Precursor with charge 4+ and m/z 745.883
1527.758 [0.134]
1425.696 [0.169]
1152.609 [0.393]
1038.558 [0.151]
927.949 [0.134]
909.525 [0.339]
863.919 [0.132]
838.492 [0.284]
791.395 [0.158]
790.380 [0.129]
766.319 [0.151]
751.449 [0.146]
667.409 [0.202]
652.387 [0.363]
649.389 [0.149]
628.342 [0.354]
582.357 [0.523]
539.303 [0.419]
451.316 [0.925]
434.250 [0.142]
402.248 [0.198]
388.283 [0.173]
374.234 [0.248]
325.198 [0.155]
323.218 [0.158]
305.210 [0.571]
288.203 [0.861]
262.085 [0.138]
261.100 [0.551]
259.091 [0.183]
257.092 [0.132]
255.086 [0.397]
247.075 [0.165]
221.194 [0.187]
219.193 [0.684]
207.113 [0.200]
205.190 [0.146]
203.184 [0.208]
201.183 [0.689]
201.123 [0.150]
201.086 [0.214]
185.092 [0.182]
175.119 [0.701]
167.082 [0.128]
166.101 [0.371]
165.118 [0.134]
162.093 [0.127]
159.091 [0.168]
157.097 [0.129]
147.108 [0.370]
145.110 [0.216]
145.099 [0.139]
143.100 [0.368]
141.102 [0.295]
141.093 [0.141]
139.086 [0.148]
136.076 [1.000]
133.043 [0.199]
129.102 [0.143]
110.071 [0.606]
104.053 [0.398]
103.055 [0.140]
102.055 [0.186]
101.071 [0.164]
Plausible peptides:
#1 FSK(itraq8)VEDMAELTC(cam)LNEASVLHNLR | 0.99
Elemental formula: C121[13C]7H210N35[15N]O41S2
Explained intensity: 36%
Bonds covered: 11 of 22
Order taken from the database: F1-K3, V4-L13
Matched peaks:
102.055,imm(E)
104.053,imm(M)
110.071,imm(H)
133.043,imm(C(cam))
175.119,y_1
207.113,a_2
288.203,y_2
305.210,intact tag
325.198,b_3-H2O(2+)
402.248,y_3
539.303,y_4
649.389,b_3-H2O
652.387,y_5
667.409,b_3
751.449,y_6
838.492,y_7
909.525,y_8
1038.558,y_9
1152.609,y_10

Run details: The sample was digested using trypsin. The measurements were made on Q Exactive.